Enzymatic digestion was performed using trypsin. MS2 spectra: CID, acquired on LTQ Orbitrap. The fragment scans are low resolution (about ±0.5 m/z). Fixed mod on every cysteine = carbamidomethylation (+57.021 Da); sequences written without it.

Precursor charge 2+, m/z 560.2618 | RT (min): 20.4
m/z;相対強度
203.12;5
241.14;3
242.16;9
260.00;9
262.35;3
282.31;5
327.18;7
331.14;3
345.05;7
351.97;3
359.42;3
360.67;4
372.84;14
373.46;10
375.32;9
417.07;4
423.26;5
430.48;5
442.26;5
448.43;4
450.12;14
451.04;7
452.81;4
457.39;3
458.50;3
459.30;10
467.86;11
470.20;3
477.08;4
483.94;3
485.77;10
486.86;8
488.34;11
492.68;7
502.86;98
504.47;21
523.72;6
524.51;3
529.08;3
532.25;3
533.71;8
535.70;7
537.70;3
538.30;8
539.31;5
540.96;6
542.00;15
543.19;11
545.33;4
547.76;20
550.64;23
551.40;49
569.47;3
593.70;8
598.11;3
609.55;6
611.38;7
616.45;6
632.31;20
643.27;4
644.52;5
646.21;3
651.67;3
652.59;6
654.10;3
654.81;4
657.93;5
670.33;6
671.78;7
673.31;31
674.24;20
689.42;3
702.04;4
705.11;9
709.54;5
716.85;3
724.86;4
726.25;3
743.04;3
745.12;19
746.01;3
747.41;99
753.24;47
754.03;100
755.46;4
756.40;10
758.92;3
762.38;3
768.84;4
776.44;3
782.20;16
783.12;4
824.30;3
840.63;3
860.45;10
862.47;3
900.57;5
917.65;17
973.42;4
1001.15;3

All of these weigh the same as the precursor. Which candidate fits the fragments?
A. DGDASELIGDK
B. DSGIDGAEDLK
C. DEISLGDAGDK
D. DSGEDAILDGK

B

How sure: 99%
Marked peaks: 375.32 is y3 +DLK, 504.47 is y4 +E, 632.31 is y6 +GA, 747.41 is y7 +D, 917.65 is y9 +GI, 459.30 is y9++, 502.86 is y10++ +S, 203.12 is b2 +DS, 373.46 is b4 +GI, 488.34 is b5 +D, 545.33 is b6 +G, 616.45 is b7 +A, 973.42 is b10 +EDL, 242.16 is b3-H2O, 470.20 is b5-H2O, 260.00 is b3 or y2, 860.45 is b9 or y8, 551.40 is precursor-H2O++